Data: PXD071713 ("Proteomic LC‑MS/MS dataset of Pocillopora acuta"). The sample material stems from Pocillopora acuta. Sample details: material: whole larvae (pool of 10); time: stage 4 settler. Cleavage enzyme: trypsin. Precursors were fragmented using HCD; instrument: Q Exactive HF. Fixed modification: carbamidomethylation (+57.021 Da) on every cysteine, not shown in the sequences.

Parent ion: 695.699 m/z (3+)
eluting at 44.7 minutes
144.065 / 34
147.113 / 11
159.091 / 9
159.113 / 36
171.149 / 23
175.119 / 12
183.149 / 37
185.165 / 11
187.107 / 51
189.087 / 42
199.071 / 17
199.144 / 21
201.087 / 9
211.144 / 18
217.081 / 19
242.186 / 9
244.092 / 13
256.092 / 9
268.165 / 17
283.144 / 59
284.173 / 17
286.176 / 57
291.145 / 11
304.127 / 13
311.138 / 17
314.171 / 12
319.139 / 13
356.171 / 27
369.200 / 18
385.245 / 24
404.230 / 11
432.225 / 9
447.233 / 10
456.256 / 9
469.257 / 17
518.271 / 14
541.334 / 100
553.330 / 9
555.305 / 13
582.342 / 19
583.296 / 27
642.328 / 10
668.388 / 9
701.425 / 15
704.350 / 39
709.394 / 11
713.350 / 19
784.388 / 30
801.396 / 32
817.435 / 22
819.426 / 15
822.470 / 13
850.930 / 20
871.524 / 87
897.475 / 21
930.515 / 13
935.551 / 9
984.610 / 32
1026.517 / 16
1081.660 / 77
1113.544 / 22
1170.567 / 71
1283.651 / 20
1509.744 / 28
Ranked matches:
#1 SVVVVGGGFLGSELACALGHR (almost certain)
Modified residues: only the fixed ones; Elemental formula: C91H149N27O27S; Bonds covered: 14 of 20; Protein: Apoptosis-inducing factor 1, mitochondrial (PMEA_00033542, A0AAU9W535); Position in protein: 337-357; Order not fixed by the main ion series: S1-V2, G7-F9, C16-L18, G19-H20
Peak identities:
144.065 / 34 [?]
147.113 / 11 [?]
159.091 / 9 [?]
159.113 / 36 [a2]
171.149 / 23 [?]
175.119 / 12 [y1]
183.149 / 37 [?]
185.165 / 11 [?]
187.107 / 51 [b2]
189.087 / 42 [?]
199.071 / 17 [?]
199.144 / 21 [?]
201.087 / 9 [?]
211.144 / 18 [?]
217.081 / 19 [?]
242.186 / 9 [?]
244.092 / 13 [?]
256.092 / 9 [?]
268.165 / 17 [b3-H2O]
283.144 / 59 [?]
284.173 / 17 [?]
286.176 / 57 [b3]
291.145 / 11 [?]
304.127 / 13 [?]
311.138 / 17 [?]
314.171 / 12 [ELA internal]
319.139 / 13 [GGGF internal]
356.171 / 27 [?]
369.200 / 18 [y3]
385.245 / 24 [b4]
404.230 / 11 [?]
432.225 / 9 [?]
447.233 / 10 [?]
456.256 / 9 [?]
469.257 / 17 [?]
518.271 / 14 [?]
541.334 / 100 [b6]
553.330 / 9 [?]
555.305 / 13 [?]
582.342 / 19 [?]
583.296 / 27 [?]
642.328 / 10 [y12(2+)]
668.388 / 9 [?]
701.425 / 15 [?]
704.350 / 39 [?]
709.394 / 11 [?]
713.350 / 19 [y6]
784.388 / 30 [y7]
801.396 / 32 [y16(2+)]
817.435 / 22 [?]
819.426 / 15 [?]
822.470 / 13 [?]
850.930 / 20 [y17(2+)]
871.524 / 87 [?]
897.475 / 21 [y8]
930.515 / 13 [?]
935.551 / 9 [?]
984.610 / 32 [?]
1026.517 / 16 [y9]
1081.660 / 77 [?]
1113.544 / 22 [y10]
1170.567 / 71 [y11]
1283.651 / 20 [y12]
1509.744 / 28 [?]